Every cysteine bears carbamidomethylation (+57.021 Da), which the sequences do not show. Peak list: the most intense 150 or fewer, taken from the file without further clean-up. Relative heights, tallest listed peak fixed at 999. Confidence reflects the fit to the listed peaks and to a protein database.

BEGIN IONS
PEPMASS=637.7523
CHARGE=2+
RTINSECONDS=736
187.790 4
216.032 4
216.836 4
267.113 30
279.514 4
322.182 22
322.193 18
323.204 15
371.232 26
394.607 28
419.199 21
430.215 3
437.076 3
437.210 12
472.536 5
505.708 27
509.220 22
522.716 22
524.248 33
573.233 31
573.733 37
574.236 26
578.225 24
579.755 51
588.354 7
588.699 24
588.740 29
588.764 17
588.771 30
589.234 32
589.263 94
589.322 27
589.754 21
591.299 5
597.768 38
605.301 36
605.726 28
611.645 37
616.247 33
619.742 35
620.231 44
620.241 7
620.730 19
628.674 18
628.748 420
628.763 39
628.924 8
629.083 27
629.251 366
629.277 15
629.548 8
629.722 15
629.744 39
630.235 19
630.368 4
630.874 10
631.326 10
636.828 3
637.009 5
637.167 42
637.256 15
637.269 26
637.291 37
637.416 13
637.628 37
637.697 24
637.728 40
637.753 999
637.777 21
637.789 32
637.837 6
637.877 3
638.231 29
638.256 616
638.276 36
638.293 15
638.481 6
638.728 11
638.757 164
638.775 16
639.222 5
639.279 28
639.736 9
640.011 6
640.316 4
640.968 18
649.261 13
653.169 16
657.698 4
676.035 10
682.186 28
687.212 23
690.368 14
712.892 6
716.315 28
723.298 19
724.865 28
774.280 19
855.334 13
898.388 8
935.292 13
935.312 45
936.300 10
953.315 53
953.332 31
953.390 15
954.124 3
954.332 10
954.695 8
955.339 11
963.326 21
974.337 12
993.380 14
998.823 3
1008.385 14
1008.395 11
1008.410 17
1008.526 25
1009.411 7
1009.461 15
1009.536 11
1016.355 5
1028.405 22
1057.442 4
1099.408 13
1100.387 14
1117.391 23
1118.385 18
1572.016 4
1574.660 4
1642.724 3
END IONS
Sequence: EHGY[+79.9663]DRDFR
Match probability: 99%
Mods: phosphorylation on Y4
Elemental formula: C51H72N17O20P
Monoisotopic mass: 1273.4877 Da
Precursor mass error: +1.8 ppm
Intensity explained: 35%
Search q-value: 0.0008
Species: Homo sapiens
Fragment assignments: 267.113 [b2] | 322.182 [y2] | 419.199 [y3-H2O] | 437.210 [y3] | 573.233 [y8²⁺] | 573.733 [y8²⁺+i] | 574.236 [y8²⁺+2i] | 588.764 [prec-H3PO4²⁺] | 628.748 [prec-H2O²⁺] | 637.753 [prec²⁺] | 682.186 [b5] | 935.312 [b7-H2O] | 953.315 [b7] | 1008.395 [y7] | 1100.387 [b8]

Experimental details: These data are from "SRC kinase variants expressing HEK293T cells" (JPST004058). Sample species: Homo sapiens. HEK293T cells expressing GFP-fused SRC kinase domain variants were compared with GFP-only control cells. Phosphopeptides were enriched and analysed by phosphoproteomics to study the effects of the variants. Lysate digested with EasyPep Mini kit; phosphopeptides enriched with High-Select TiO2 kit; LC-MS/MS. Proteolysis was carried out with trypsin.